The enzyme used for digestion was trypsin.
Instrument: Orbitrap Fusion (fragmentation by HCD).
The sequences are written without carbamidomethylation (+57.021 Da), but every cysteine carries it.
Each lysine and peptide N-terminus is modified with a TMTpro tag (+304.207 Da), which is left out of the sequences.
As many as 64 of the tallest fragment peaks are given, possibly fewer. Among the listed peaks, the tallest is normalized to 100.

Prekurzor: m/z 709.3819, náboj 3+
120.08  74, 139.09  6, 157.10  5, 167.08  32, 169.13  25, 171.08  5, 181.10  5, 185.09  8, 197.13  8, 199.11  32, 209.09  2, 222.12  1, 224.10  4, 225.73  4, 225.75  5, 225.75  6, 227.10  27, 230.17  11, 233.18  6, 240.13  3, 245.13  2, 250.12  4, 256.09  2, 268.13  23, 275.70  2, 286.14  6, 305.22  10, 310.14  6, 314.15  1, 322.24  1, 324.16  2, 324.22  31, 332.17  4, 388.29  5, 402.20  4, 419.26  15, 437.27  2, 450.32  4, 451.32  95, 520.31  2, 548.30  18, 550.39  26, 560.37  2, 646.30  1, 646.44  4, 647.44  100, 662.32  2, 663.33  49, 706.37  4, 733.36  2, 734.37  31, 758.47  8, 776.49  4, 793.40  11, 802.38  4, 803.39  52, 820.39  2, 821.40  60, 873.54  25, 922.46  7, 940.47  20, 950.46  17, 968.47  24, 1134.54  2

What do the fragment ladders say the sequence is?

Precursor m/z = 709.3819, charge = 3+, neutral mass = 2125.124 Da.

The y series is read from the C-terminus and starts from water plus a proton (19.018):
y1 451.32: +432.30 = K(+304.21)
y2 550.39: +99.07 = V
y3 647.44: +97.05 = P
y4 776.49: +129.05 = E
y5 873.54: +97.05 = P
What remains between the final y ion and the whole peptide (MH+)? 1252.59 = a gap, not read here

b series, reading in from the N-terminus, initial value a proton (1.007):
b1 419.26: +418.25 = N with the terminal +304.21
b2 548.30: +129.04 = E
b3 663.33: +115.03 = D
b4 734.37: +71.04 = A
b5 821.40: +87.03 = S
b6 968.47: +147.07 = F

Given the precursor mass, the b ion at 968.47 and the y ion at 873.54 break bonds that are 285.13 apart: a mass that would fit E + R, or V + W

So far the sequence reads NEDASF<gap 285.13>PEPVK, with masses in place of the unread parts.

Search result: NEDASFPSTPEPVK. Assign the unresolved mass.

PST accounts for the 285.13 gap (calc. 285.132).
Total: 2125.119 Da calculated, 2125.124 Da from the precursor.

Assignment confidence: high
Assigned peaks: 647.44 y(3) | 451.32 y(1) | 120.08 F immonium | 821.40 b(5) | 803.39 b(5)-H2O | 663.33 b(3) | 167.08 PS-H2O internal | 199.11 TP internal | 734.37 b(4) | 324.22 y(3)^2 | 227.10 PE internal | 550.39 y(2) | 873.54 y(5) | 169.13 PV-CO internal | 968.47 b(6) | 268.13 PST-H2O internal | 940.47 a(6) | 548.30 b(2) | 950.46 b(6)-H2O | 419.26 b(1) | 793.40 a(5) | 305.22 intact tag | 758.47 y(4)-H2O | 197.13 PV internal | 185.09 PS internal | 286.14 PST internal | 157.10 PS-CO internal | 181.10 TP-H2O internal | 776.49 y(4) | 706.37 a(4) | 209.09 PE-H2O internal | 245.13 FP internal | 520.31 a(2) | 324.16 PEP internal | 275.70 y(2)^2 | 437.27 y(5)^2 | 1134.54 b(8)-H2O | 646.30 b(3)-NH3